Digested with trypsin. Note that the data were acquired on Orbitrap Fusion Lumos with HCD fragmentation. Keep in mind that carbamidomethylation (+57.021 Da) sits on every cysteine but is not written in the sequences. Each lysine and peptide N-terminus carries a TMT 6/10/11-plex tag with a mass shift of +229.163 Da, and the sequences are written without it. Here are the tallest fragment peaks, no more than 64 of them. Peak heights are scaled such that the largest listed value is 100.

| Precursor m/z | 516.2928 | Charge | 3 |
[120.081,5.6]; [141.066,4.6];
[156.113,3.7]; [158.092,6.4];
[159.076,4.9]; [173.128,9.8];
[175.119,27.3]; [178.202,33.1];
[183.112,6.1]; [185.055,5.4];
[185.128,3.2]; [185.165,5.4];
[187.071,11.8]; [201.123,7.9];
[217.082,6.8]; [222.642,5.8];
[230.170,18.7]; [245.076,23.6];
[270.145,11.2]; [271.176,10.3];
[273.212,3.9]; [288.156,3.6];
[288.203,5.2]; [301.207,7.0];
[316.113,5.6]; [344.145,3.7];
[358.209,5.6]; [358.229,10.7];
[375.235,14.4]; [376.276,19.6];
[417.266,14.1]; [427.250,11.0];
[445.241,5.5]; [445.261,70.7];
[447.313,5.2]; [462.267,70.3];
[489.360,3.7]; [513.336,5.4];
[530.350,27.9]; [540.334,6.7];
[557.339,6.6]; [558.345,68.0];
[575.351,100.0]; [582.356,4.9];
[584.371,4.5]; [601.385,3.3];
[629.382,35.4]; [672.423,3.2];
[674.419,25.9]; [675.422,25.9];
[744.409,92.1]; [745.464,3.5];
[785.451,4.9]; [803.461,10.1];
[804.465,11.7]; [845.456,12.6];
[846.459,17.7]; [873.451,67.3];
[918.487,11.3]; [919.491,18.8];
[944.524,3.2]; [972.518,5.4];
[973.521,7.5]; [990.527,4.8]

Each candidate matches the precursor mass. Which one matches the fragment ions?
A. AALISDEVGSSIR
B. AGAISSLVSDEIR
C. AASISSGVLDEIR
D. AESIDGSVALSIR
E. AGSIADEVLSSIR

Answer: E

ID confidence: 99%
Assigned peaks: y1-NH3 at 158.092, AD-CO internal at 159.076, SI-CO internal at 173.128, y1 at 175.119, SI-H2O internal at 183.112, IA internal at 185.128, AD internal at 187.071, SI internal at 201.123, DE-CO internal at 217.082, tag ion at 230.170, DE internal at 245.076, LSS-H2O internal at 270.145, y2-NH3 at 271.176, a1 at 273.212, LSS internal at 288.156, y2 at 288.203, b1 at 301.207, ADE internal at 316.113, DEV internal at 344.145, y3-NH3 at 358.209, b2 at 358.229, y3 at 375.235, a3 at 417.266, b3-H2O at 427.250, y4-NH3 at 445.241, b3 at 445.261, y4 at 462.267, a4 at 530.350, b4-H2O at 540.334, y5-H2O at 557.339, b4 at 558.345, y5 at 575.351, a5 at 601.385, b5 at 629.382, y6 at 674.419, b6 at 744.409, y7-H2O at 785.451, y7 at 803.461, a7 at 845.456, b7 at 873.451, y8 at 918.487, a8 at 944.524, b8 at 972.518